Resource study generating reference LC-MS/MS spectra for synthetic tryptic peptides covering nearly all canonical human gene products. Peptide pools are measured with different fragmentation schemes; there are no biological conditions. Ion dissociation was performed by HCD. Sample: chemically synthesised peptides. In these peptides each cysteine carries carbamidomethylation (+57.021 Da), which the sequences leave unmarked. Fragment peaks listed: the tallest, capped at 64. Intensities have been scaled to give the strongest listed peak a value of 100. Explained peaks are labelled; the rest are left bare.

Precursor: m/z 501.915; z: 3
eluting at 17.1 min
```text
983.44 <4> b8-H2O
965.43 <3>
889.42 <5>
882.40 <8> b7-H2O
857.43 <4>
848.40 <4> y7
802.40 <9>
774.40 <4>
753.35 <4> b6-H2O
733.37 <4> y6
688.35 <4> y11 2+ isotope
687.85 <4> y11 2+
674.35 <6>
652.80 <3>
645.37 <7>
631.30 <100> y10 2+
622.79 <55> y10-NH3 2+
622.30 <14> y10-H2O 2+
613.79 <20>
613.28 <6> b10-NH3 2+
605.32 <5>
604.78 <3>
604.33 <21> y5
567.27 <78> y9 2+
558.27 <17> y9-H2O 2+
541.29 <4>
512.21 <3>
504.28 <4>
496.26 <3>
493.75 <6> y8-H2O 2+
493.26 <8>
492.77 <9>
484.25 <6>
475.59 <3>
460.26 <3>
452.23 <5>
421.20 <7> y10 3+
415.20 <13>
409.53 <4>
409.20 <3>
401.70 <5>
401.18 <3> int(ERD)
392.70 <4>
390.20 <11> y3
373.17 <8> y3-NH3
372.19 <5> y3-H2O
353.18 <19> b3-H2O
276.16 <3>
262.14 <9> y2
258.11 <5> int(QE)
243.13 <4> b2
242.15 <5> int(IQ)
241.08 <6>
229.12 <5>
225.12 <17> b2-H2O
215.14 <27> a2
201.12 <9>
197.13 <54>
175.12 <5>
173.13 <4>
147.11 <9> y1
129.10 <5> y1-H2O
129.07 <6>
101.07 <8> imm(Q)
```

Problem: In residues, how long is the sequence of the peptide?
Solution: It contains 12 residues.

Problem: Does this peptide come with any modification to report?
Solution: None to report.

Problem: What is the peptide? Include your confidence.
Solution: EIQERDETIQDK
Confidence: very strong, 99%